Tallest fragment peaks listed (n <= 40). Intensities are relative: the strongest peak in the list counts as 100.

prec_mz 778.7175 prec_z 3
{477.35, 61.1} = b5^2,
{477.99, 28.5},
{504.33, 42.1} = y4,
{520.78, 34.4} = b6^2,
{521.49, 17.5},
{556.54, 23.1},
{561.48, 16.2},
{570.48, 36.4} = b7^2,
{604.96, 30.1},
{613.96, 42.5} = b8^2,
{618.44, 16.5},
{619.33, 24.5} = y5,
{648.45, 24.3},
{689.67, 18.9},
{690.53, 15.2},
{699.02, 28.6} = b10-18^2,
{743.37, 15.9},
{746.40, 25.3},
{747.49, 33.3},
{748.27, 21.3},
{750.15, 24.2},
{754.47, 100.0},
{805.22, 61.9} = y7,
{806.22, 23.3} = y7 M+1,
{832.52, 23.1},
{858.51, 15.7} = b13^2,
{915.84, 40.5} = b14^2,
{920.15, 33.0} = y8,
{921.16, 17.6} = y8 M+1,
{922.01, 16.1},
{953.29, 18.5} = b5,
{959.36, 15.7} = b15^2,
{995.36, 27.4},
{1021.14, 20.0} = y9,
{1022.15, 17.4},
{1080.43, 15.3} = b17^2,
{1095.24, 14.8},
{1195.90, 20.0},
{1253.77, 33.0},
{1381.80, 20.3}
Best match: [iTRAQ8plex]-TRLYDSVSSTDGEDSLER
Estimated confidence: very strong
Other contenders: none in contention
Mods: an iTRAQ 8-plex tag on the N-terminus
Elemental formula: C89[13C]7H156N27[15N]O39
Theoretical neutral mass: 2333.1290 Da
Error: +0.7 ppm
Explained intensity: 48%
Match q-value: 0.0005
Precursor neutral mass: 2333.131 Da

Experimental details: Sample source (organism): Rattus rattus. Sample conditions: material: INS-1E insulinoma cells; strain: INS-1E. Protein cleavage by trypsin. Acquisition details: instrument LTQ Orbitrap Velos, fragmentation CID. Expect fragment mass errors of up to 0.5 m/z.